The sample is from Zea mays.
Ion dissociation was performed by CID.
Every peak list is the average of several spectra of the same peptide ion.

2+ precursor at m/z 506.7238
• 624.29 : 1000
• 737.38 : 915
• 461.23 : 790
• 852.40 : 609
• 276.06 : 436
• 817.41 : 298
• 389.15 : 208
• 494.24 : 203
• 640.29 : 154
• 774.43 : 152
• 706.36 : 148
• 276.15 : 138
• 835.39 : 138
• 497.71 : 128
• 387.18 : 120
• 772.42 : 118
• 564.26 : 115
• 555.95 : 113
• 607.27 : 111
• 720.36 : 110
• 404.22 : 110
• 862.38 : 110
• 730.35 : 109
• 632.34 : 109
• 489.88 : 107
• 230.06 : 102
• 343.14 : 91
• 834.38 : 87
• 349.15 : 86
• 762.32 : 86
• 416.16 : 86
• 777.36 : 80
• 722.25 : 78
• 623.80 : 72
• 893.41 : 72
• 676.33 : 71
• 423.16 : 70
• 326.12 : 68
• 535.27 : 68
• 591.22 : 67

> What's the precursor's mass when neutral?
The calculation (m/z − 1.00728) × 2 returns 1011.433 Da.

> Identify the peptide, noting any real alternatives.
{"C(cam)DLYGQEK": 0.99}

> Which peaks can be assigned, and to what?
y_2 276.15; y_4 461.23; y_5 624.29; y_6 737.38; y_7 852.40; b_2 276.06; b_3 389.15; y_3-NH3 387.18; y_5-NH3 607.27; y_6-NH3 720.36; y_7-H2O 834.38; b_5-H2O 591.22; prec-H2O^2+ 497.71; internal YGQ 349.15

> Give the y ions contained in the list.
y2, y4, y5, y6 and y7.

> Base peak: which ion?
The peak at m/z 624.29 is the ion y_5, which here means the last 5 residues (YGQEK), charge 1+.